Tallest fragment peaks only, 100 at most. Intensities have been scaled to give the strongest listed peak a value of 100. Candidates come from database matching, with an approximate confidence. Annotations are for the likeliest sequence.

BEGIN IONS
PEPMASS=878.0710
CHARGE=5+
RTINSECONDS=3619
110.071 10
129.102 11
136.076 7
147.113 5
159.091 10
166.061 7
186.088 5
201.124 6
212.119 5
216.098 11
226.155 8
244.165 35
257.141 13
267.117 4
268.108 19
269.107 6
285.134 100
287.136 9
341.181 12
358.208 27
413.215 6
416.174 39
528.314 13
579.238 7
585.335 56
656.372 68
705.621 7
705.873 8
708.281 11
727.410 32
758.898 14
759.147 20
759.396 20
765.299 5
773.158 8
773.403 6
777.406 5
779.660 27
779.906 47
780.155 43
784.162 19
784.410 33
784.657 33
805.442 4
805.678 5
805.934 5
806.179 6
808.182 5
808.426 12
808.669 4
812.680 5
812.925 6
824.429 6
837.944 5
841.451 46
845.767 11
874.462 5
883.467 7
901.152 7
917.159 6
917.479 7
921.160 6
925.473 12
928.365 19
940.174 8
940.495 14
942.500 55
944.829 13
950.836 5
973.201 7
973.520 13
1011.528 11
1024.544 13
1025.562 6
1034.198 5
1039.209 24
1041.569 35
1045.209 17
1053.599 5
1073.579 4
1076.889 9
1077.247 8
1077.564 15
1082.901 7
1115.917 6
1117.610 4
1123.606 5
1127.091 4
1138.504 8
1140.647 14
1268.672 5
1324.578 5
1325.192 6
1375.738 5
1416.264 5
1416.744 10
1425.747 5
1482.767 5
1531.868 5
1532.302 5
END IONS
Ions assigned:
- y1, 147.113
- y2, 244.165
- y3, 358.208
- y5, 528.314
- y6, 585.335
- y7, 656.372
- y8, 727.410
- y9, 841.451
- y10, 942.500
- y11, 1041.569
- y12, 1140.647
- y29++, 1531.868
- b2, 285.134
- b3, 416.174
- b4, 579.238
- b5, 708.281
- b6, 765.299
- b7, 928.365
- b9, 1138.504
- b10, 1324.578
- b20+++, 845.767
- b21+++, 883.467
- b22+++, 921.160
- b25+++, 1011.528
- b26+++, 1045.209
- b27+++, 1082.901
- b28+++, 1115.917
- y1-H2O, 129.102
- y2-H2O, 226.155
- y3-NH3, 341.181
- y9-NH3, 824.429
- y10-NH3, 925.473
- y11-NH3, 1024.544
- y12-NH3, 1123.606
- a2, 257.141
- precursor-H2O^5, 874.462
- internal NA, 186.088
- internal VT, 201.124
- internal TN, 216.098
- internal HM, 269.107
- internal TNA, 287.136
- H immonium, 110.071
- Y immonium, 136.076
- W immonium, 159.091
Suggested sequence: FHMYEGYPLWKVTFPVRVFHLLGVDTLVVTNAAGGLNPK (0.99)
Modified residues: none
Chemical formula: C209H313N51O51S
Explained intensity: 57%
Order taken from the database: F1-H2, P8-L9, K11-H20, G23-D25, G35-L36

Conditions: Species sampled: Homo sapiens. Cleaved with trypsin. Fragmentation method: HCD.